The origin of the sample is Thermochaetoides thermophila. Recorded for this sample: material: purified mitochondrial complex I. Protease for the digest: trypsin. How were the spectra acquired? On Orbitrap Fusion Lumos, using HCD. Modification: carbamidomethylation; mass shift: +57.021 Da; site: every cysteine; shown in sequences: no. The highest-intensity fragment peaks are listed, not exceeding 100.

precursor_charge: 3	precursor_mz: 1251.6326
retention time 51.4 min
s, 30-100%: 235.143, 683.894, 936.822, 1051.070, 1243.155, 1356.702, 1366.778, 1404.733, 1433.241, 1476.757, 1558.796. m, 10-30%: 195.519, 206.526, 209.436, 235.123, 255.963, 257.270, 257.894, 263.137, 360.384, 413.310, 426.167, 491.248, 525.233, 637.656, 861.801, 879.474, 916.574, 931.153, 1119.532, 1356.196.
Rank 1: YVIDFYSGPPEPTGEPVFYLDVRPALTPTGAVER
Est. probability: 0.90
Chemical formula: C175H258N40O52
Monoisotopic mass: 3751.8774 Da
Precursor mass error: -0.4 ppm
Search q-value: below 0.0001
Taxon: Chaetomium thermophilum
Observed mass: 3751.876 Da
Matched peaks:
  235.143 a2
  263.137 b2
  426.167 internal DFY
  491.248 b4
  683.894 y13 2+
  879.474 y16 2+
  1051.070 y19 2+
  1243.155 y23 2+
  1356.196 y25 2+
  1356.702 y25 2+ isotope
  1366.778 y13
  1404.733 y26 2+
  1433.241 y27 2+
  1476.757 y28 2+